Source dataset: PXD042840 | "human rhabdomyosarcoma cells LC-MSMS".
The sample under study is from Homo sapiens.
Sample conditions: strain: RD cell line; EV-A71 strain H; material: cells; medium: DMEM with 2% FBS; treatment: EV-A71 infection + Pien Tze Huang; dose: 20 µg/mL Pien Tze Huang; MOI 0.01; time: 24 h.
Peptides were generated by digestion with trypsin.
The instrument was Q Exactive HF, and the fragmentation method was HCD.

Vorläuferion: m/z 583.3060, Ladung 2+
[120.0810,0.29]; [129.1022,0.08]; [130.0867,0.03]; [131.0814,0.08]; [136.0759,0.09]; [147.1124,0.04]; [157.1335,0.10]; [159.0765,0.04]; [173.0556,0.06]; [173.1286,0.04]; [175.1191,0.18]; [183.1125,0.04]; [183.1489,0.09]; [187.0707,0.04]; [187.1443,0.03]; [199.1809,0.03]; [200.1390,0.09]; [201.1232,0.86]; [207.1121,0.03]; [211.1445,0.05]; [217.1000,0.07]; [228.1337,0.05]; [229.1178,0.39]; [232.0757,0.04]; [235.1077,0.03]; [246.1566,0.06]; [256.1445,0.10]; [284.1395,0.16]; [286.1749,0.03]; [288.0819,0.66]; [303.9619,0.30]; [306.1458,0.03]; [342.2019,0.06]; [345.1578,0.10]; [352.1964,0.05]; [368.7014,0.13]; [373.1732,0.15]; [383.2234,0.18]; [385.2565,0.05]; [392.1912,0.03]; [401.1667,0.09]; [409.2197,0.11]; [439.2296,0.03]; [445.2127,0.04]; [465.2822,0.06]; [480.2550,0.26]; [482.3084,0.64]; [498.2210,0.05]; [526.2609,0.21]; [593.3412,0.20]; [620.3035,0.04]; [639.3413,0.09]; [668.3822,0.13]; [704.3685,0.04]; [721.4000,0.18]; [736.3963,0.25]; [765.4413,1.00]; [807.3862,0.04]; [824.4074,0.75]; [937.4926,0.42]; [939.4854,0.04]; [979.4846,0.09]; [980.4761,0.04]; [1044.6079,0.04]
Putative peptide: DIICQIAYAR
Estimated confidence: near certain
Modified residues: none | Molecular formula: C51H84N14O15S | Precursor error: +1.1 ppm | Intensity explained: 39% | Bonds covered: 8 of 9 | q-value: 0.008 | Taxon: Homo sapiens
Peak annotations: 136.0759 = Imm-Y; 175.1191 = y1; 201.1232 = a2; 229.1178 = b2; 246.1566 = y2; 306.1458 = int. AYA; 342.2019 = b3; 345.1578 = int. ICQ; 392.1912 = y3-NH3; 409.2197 = y3; 445.2127 = b4; 480.2550 = y4; 593.3412 = y5; 704.3685 = y6-NH3; 721.4000 = y6; 807.3862 = y7-NH3; 824.4074 = y7; 937.4926 = y8